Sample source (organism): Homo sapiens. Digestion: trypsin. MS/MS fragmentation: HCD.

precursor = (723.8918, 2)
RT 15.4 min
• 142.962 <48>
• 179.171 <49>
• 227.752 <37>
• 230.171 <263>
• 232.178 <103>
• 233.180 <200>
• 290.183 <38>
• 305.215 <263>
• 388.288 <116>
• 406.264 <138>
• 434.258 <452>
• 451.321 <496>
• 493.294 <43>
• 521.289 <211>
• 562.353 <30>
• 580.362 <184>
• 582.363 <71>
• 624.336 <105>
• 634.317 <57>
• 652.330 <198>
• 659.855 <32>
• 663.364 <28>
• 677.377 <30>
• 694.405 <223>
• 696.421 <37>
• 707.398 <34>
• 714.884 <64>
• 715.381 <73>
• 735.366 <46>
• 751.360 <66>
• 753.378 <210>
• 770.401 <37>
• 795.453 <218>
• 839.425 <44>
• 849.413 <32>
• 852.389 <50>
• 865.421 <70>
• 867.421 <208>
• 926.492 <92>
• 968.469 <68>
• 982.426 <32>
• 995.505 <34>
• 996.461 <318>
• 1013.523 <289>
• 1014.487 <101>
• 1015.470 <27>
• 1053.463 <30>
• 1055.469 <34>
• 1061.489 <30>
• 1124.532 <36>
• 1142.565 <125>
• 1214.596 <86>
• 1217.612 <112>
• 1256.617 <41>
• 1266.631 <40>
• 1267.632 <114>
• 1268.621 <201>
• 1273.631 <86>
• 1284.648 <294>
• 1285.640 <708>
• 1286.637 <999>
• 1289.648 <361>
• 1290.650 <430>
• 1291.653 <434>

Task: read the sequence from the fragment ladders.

Precursor neutral mass is 1445.769 Da (m/z 723.8918, charge state 2+).

y series, read from the C-terminus, starting from water plus a proton (19.018):
y1 451.321: +432.303 = K(+304.21)
y2 580.362: +129.041 = E
y3 694.405: +114.043 = N
y4 795.453: +101.048 = T
y5 926.492: +131.039 = M
y6 1013.523: +87.031 = S
Subtract the last y ion from the whole peptide (MH+): 433.25 = E with the terminal +304.21

Take a proton (1.007) as the start and read the b series from the N-terminus:
b1 434.258: +433.251 = E with the terminal +304.21
b2 521.289: +87.031 = S
b3 652.330: +131.041 = M
b4 753.378: +101.048 = T
b5 867.421: +114.043 = N
b6 996.461: +129.040 = E
Interval from the last b ion to the full peptide (MH+ less H2O): 432.30 = K(+304.21)

Peptide match [TMTpro]-ESMTNEK[TMTpro]; calc. mass 1445.768 Da.

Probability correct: 0.99
What each peak is: 305.215 [intact tag], 406.264 [a1], 434.258 [b1], 451.321 [y1], 493.294 [a2], 521.289 [b2], 562.353 [y2-H2O], 580.362 [y2], 624.336 [a3], 634.317 [b3-H2O], 652.330 [b3], 677.377 [y3-NH3], 694.405 [y3], 714.884 [precursor-H2O^2], 715.381 [precursor-NH3^2], 735.366 [b4-H2O], 753.378 [b4], 795.453 [y4], 839.425 [a5], 849.413 [b5-H2O], 867.421 [b5], 926.492 [y5], 968.469 [a6], 996.461 [b6], 1013.523 [y6]